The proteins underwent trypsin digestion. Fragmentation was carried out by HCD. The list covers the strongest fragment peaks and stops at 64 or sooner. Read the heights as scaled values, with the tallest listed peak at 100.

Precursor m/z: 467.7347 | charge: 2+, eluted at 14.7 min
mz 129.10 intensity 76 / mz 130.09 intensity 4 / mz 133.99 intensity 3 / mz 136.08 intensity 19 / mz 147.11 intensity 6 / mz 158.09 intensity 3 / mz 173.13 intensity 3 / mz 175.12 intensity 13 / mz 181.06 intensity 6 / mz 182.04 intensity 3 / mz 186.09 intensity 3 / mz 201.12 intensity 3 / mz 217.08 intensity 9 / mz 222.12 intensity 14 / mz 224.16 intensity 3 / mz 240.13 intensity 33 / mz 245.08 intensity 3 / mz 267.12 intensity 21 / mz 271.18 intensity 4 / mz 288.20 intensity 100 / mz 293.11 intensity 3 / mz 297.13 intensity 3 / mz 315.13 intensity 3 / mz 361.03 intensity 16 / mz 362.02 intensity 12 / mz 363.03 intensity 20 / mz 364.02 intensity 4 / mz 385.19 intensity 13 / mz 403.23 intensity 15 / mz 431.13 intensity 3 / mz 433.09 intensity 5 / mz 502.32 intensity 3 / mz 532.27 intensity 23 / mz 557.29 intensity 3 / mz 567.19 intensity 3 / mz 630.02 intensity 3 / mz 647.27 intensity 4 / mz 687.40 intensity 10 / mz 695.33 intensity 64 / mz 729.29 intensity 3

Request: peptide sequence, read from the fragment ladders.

Precursor (2+) at m/z 467.7347: neutral mass 933.455 Da.

y ladder from the C-terminus, baseline water + proton = 19.018:
y1 175.12: +156.10 = R
y2 288.20: +113.08 = L/I
y3 403.23: +115.03 = D
y4 532.27: +129.04 = E
y5 695.33: +163.06 = Y
Gap between the last y ion and the whole peptide (MH+): 239.13 = an unassigned stretch

b series | from N-terminus | start H+ (1.007):
b ion 240.13: +239.12 = an unassigned stretch
b ion 647.27: +407.14 = an unassigned stretch
The whole peptide (MH+ - H2O) lies 269.18 above the last b ion, matching possibly L/I + R

Combined: [gap 239.12]YEDLR. These steps give only the mass of each gap. Mass does not tell L from I, so L stands for either.

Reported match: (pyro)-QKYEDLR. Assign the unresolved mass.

239.12: (pyro)-QK, 239.127 by calculation
Peptide mass: 933.456 Da (calculated).

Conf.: 99%
Peak identities: 136.08 -> imm(Y), 158.09 -> y1-NH3, 175.12 -> y1, 217.08 -> int ED-CO, 222.12 -> b2-H2O, 240.13 -> b2, 245.08 -> int ED, 271.18 -> y2-NH3, 288.20 -> y2, 293.11 -> int YE, 315.13 -> b5-H2O++, 385.19 -> b3-H2O, 403.23 -> y3, 532.27 -> y4, 647.27 -> b5, 695.33 -> y5